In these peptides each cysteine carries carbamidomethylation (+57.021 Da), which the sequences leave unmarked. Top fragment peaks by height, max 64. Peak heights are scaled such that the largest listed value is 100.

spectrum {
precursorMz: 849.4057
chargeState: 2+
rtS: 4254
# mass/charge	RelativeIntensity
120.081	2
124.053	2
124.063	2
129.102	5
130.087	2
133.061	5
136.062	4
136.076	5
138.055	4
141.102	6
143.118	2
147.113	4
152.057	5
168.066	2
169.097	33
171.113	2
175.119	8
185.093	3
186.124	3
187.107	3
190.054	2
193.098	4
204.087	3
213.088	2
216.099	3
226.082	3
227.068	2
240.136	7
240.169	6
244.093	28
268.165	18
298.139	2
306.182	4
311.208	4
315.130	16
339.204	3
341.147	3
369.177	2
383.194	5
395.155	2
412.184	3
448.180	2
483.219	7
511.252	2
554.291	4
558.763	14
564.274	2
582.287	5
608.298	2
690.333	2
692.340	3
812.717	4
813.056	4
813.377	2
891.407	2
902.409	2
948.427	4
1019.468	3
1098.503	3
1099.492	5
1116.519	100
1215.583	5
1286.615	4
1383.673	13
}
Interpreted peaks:
141.10 internal AP-CO
143.12 internal AV-CO
169.10 internal AP
171.11 internal AV
175.12 y1
216.10 a2
226.08 b2-H2O
227.07 b2-NH3
240.14 internal APA
244.09 b2
268.17 internal PAV
315.13 b3
339.20 internal APAV
395.16 b4-NH3
412.18 b4
483.22 b5
554.29 a6
558.76 y11++
564.27 b6-H2O
582.29 b6
608.30 y12++
690.33 y6
692.34 y14++
891.41 y8
948.43 y9
1019.47 y10
1098.50 y11-H2O
1099.49 y11-NH3
1116.52 y11
1215.58 y12
1286.62 y13
1383.67 y14
Matches: {"DQAPAVPAGNSGSAWNR": 0.99}
Modified residues: none; Formula: C71H108N24O25; Theoretical neutral mass: 1696.7917 Da; Intensity explained: 75%; Cleavages seen: 10 of 16; Order taken from the database: D1-Q2, N10-S11, G12-N16

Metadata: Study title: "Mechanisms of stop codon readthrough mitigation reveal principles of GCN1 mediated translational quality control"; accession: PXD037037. The study covers Caenorhabditis elegans and Homo sapiens. Proteins were digested with trypsin. Setup: Q Exactive HF, HCD.